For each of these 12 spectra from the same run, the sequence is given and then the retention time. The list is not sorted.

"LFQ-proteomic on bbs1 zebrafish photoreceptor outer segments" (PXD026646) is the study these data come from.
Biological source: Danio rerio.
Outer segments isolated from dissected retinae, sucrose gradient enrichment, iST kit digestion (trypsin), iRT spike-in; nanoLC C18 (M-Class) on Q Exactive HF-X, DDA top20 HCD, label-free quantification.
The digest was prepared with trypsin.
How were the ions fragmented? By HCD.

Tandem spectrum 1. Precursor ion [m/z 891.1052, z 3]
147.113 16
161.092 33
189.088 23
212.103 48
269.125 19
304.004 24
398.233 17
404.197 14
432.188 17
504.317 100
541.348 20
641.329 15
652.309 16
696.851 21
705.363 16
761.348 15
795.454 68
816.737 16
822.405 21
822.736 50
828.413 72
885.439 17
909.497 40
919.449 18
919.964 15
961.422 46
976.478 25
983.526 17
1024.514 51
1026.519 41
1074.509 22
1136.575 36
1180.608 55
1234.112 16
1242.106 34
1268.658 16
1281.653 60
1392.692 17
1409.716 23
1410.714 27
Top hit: STPNGYTLDEAIQTGVDNPGHPFIK - secure
Explained peaks: {"504.317": "y4", "828.413": "y23(3+)", "795.454": "y7", "1281.653": "y12", "1180.608": "y11", "1024.514": "y9", "212.103": "int(PN)", "1026.519": "y19(2+)", "909.497": "y8", "1136.575": "y21(2+)", "1242.106": "y23(2+)", "161.092": "a2", "1410.714": "y13 M+1", "189.088": "b2", "1409.716": "y13", "696.851": "y13-NH3(2+)", "269.125": "int(PNG)", "919.449": "y17(2+)", "398.233": "y7(2+)", "1392.692": "y13-NH3", "432.188": "int(PNGY)", "885.439": "precursor-NH3(3+)", "705.363": "y13(2+)", "147.113": "y1", "641.329": "y12(2+)"}
tR = 82.1 min

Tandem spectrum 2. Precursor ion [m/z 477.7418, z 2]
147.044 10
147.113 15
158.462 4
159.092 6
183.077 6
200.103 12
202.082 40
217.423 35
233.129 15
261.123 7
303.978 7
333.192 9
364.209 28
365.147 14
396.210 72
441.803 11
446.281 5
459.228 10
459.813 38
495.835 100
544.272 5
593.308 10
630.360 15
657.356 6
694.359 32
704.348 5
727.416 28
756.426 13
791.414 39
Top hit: YPTM(+15.99)LWK - secure
Explained peaks: {"396.210": "y6(2+)", "791.414": "y6", "694.359": "y5", "727.416": "y6-CH4SO", "364.209": "y6-CH4SO(2+)", "147.113": "y1", "630.360": "y5-CH4SO", "233.129": "a2", "593.308": "y4", "459.228": "int(PTM(+15.99)L)", "333.192": "y2", "261.123": "b2", "159.092": "imm. W", "446.281": "y3"}
tR = 55.6 min

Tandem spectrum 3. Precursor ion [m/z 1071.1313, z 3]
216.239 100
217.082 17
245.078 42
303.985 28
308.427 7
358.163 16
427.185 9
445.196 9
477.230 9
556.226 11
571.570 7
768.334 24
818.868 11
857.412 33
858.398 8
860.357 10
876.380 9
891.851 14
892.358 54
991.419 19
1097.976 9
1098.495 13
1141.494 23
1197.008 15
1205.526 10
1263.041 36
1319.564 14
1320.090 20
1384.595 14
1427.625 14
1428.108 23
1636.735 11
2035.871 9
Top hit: DELSELDQSNVTEDTPEGEEHPPADSENK - secure
Explained peaks: {"245.078": "b2", "1263.041": "y23(2+)", "857.412": "y8", "768.334": "y14(2+)", "1141.494": "y21(2+)", "991.419": "y18(2+)", "217.082": "a2", "358.163": "b3", "1197.008": "y22-NH3(2+)", "1427.625": "y26(2+)", "1319.564": "y24(2+)", "556.226": "b5-H2O", "818.868": "y15(2+)", "1636.735": "y15", "1205.526": "y22(2+)", "445.196": "b4", "427.185": "b4-H2O", "1097.976": "y20(2+)", "477.230": "y4", "876.380": "y16(2+)"}
tR = 55.7 min

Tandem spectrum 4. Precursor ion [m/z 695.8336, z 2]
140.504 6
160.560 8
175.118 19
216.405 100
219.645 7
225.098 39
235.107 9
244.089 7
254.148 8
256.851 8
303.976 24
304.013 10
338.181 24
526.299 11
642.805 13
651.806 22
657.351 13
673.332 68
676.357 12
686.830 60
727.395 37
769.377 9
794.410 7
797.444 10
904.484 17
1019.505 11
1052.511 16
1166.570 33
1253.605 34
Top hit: HSFDLDTEALSR - secure
Explained peaks: {"686.830": "precursor-H2O(2+)", "225.098": "b2", "1253.605": "y11", "1166.570": "y10", "175.118": "y1", "904.484": "y8", "676.357": "y6", "1019.505": "y9"}
tR = 55.6 min

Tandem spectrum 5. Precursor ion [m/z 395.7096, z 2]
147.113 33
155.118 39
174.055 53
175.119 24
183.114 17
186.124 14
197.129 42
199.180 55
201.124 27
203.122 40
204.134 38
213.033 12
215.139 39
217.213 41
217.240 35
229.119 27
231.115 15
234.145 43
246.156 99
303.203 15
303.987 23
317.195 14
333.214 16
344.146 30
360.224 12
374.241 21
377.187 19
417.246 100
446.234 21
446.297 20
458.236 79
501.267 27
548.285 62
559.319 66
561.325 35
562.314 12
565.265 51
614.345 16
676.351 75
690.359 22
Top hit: ELMGGVGK - secure
Explained peaks: {"417.246": "y5", "548.285": "y6", "215.139": "a2", "204.134": "y2", "147.113": "y1", "303.203": "y3", "186.124": "y2-H2O", "360.224": "y4"}
tR = 31.0 min

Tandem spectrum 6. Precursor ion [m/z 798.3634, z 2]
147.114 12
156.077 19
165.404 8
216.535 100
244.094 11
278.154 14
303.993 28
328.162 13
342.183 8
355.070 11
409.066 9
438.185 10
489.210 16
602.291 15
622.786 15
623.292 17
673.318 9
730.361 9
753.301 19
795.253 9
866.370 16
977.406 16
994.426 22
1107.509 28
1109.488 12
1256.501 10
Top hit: YSTHLQLAEDC(+57.02)MK - secure
Explained peaks: {"1107.509": "y9", "994.426": "y8", "753.301": "y6", "623.292": "y10(2+) M+1", "489.210": "b4", "977.406": "y8-NH3", "866.370": "y7", "622.786": "y10(2+)", "602.291": "b5", "278.154": "y2", "147.114": "y1", "438.185": "y3", "673.318": "y11(2+)", "730.361": "b6"}
tR = 47.9 min

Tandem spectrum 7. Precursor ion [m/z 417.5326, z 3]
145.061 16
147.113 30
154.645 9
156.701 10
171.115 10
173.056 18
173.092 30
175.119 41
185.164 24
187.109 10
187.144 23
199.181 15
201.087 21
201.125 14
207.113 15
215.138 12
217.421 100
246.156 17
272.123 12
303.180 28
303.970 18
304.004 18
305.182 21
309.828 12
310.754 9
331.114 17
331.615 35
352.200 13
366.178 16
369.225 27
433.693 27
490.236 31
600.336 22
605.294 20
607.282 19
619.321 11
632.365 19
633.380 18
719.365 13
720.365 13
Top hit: GDVLNM(+15.99)HYTGK - secure
Explained peaks: {"490.236": "y8(2+)", "147.113": "y1", "433.693": "y7(2+)", "305.182": "y3", "605.294": "y5", "173.056": "b2", "145.061": "a2", "272.123": "b3", "187.109": "y2-NH3"}
tR = 28.0 min

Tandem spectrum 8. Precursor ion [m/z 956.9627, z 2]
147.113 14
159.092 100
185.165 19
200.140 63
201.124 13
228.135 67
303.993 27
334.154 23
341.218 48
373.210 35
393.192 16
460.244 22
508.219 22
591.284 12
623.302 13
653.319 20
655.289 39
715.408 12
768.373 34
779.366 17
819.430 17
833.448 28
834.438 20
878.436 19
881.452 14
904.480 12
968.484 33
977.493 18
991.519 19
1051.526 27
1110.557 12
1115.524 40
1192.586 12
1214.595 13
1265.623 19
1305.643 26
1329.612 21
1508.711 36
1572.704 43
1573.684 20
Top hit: NLINEDVM(+15.99)SLLFDM(+15.99)AR - secure
Explained peaks: {"228.135": "b2", "200.140": "a2", "341.218": "b3", "1572.704": "y13", "1115.524": "y9", "655.289": "y5", "1508.711": "y13-CH4SO", "768.373": "y6", "968.484": "y8", "1051.526": "y9-CH4SO", "508.219": "y4", "1329.612": "y11", "1265.623": "y11-CH4SO", "393.192": "y3", "881.452": "y7", "201.124": "int(SL)", "1214.595": "y10"}
tR = 98.4 min

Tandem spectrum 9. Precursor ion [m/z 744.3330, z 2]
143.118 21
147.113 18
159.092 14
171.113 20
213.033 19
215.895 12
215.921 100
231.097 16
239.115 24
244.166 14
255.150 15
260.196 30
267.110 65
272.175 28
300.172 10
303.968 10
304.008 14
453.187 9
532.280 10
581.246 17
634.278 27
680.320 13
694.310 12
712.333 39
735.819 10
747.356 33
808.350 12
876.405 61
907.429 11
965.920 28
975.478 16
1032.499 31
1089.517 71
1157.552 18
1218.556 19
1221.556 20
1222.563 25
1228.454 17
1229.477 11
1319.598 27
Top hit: HEWQVNGM(+15.99)DDIK - secure
Explained peaks: {"267.110": "b2", "712.333": "precursor-CH4SO(2+)", "260.196": "y2", "1222.563": "y10 M+1", "239.115": "a2", "1221.556": "y10", "1157.552": "y10-CH4SO", "147.113": "y1", "581.246": "b4", "1228.454": "b10", "159.092": "imm. W", "680.320": "b5", "808.350": "y7", "694.310": "y6", "907.429": "y8", "735.819": "precursor-NH3(2+)", "453.187": "b3"}
tR = 35.3 min

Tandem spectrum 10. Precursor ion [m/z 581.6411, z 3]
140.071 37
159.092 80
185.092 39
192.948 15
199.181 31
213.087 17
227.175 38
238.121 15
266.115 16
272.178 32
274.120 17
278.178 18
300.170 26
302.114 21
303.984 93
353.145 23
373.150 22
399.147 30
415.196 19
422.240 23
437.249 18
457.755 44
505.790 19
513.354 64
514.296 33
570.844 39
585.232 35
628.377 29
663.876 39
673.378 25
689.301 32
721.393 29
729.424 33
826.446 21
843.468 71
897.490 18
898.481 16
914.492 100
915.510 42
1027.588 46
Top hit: ETADWLLANTDIRPK - secure
Explained peaks: {"914.492": "y8", "159.092": "imm. W", "843.468": "y7", "513.354": "y4", "1027.588": "y9", "457.755": "y8(2+)", "663.876": "y11(2+)", "570.844": "y10(2+)", "227.175": "int(LL)", "585.232": "b5-H2O", "729.424": "y6", "514.296": "y9(2+)", "272.178": "int(WL-CO)", "199.181": "int(LL-CO)", "399.147": "b4-H2O", "721.393": "y12(2+)", "628.377": "y5", "300.170": "int(WL)", "422.240": "y7(2+)", "373.150": "int(ADW)", "302.114": "int(DW)", "826.446": "y7-NH3", "415.196": "int(DWL)", "505.790": "y9-NH3(2+)", "897.490": "y8-NH3", "213.087": "b2-H2O", "274.120": "int(DW-CO)"}
tR = 76.5 min

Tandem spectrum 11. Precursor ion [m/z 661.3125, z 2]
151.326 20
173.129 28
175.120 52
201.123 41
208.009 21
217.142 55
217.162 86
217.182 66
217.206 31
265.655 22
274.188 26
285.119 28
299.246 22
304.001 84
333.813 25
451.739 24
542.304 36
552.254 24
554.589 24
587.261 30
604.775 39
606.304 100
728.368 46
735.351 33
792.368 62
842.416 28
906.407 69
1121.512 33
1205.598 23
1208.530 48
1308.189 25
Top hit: ISGGTNGEGM(+15.99)QVR - secure
Explained peaks: {"606.304": "y5", "906.407": "y8", "792.368": "y7", "175.120": "y1", "1208.530": "y12", "728.368": "y7-CH4SO", "201.123": "b2", "604.775": "y12(2+)", "542.304": "y5-CH4SO", "735.351": "y6", "1121.512": "y11", "173.129": "a2", "842.416": "y8-CH4SO", "274.188": "y2", "552.254": "y11-H2O(2+)"}
tR = 17.9 min

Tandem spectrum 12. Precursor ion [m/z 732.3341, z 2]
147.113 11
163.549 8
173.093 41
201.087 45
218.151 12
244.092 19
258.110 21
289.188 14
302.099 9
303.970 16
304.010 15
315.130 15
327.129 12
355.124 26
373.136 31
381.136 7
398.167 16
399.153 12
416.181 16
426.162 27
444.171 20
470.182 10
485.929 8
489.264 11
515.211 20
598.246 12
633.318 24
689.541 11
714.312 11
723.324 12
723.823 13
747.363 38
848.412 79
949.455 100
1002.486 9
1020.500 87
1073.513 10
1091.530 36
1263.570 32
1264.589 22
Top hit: AEGDAATTNGSAEAAK - secure
Explained peaks: {"949.455": "y10", "1020.500": "y11", "848.412": "y9", "201.087": "b2", "173.093": "a2", "747.363": "y8", "1091.530": "y12", "1263.570": "y14", "373.136": "b4", "426.162": "b5-H2O", "355.124": "b4-H2O", "633.318": "y7", "258.110": "b3", "444.171": "b5", "515.211": "b6", "244.092": "int(GDA)", "416.181": "a5", "315.130": "int(GDAA)", "289.188": "y3", "723.823": "precursor-NH3(2+)", "218.151": "y2", "723.324": "precursor-H2O(2+)", "598.246": "b7-H2O", "147.113": "y1", "489.264": "y5", "1073.513": "y12-H2O", "302.099": "int(EGD)", "1002.486": "y11-H2O"}
tR = 16.0 min